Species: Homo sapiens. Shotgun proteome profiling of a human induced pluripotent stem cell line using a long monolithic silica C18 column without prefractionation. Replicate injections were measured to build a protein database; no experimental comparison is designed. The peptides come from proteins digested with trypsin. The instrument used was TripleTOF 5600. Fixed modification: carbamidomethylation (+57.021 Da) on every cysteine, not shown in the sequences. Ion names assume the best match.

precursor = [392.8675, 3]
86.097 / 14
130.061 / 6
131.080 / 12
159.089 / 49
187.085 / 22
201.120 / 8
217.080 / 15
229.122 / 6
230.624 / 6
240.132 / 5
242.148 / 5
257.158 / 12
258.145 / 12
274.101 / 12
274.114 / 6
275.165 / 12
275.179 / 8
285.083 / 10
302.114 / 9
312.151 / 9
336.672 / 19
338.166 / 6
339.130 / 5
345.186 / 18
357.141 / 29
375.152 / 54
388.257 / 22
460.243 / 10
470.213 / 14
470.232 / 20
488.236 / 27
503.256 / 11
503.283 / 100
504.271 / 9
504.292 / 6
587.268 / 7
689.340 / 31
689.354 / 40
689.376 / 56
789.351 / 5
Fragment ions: 388.26: y3, 503.28: y4, 689.35: y5, 345.19: y5++, 274.10: b3, 375.15: b4, 488.24: b5, 789.35: b7, 258.15: y2-NH3, 336.67: y5-NH3++, 357.14: b4-H2O, 470.23: b5-H2O, 131.08: a2, 460.24: a5, 217.08: int(DT), 302.11: int(WD), 86.10: immonium L/I
Candidate: SADTLWDIQK (99%)
PTMs: none
Formula: C52H81N13O18
Calculated monoisotopic mass: 1175.5823 Da
Mass error: -1.3 ppm
Cleavages seen: 5 of 9
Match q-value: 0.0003
From protein: L-lactate dehydrogenase B chain (LDHB, P07195)
Residues: 320-329
Order not shown by the fragments: S1-D3, I8-K10